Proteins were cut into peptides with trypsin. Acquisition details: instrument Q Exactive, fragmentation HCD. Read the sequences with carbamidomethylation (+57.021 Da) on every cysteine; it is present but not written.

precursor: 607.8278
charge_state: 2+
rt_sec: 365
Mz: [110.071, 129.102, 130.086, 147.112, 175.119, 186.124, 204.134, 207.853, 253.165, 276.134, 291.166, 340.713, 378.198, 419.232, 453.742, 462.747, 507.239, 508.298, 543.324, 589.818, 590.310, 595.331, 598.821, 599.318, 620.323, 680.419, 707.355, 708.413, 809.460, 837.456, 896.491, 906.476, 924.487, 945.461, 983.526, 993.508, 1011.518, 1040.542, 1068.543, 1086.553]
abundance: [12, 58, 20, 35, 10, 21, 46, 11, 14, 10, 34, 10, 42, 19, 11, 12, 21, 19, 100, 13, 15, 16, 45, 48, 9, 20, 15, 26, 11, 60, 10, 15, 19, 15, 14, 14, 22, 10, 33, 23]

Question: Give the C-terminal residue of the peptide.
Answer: Lysine (K).

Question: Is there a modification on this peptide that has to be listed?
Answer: Negative.

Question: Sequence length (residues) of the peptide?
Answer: Residues: 11.

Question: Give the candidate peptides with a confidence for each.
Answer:
#1 LRTHSIESSGK, almost certain

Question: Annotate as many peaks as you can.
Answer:
b_7	837.456
y_1-H2O	129.102
prec-NH3²⁺	599.318
y_2	204.134
prec-H2O²⁺	598.821
y_4	378.198
y_1	147.112
y_3	291.166
b_10	1068.543
b_6	708.413
b_9	1011.518
y_2-H2O	186.124
y_5	507.239
y_1-NH3	130.086
a_6	680.419
b_4	508.298
b_7²⁺	419.232
b_8	924.487
b_5	595.331
y_7	707.355
y_9	945.461
b_8-H2O	906.476
b_9-H2O	993.508
a_9	983.526
b_2-NH3	253.165
immonium H	110.071
b_8²⁺	462.747
a_7	809.460
b_8-H2O²⁺	453.742
a_8	896.491
a_10	1040.542
y_6	620.323

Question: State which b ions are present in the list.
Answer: b4, b5, b6, b7, b8, b9 and b10.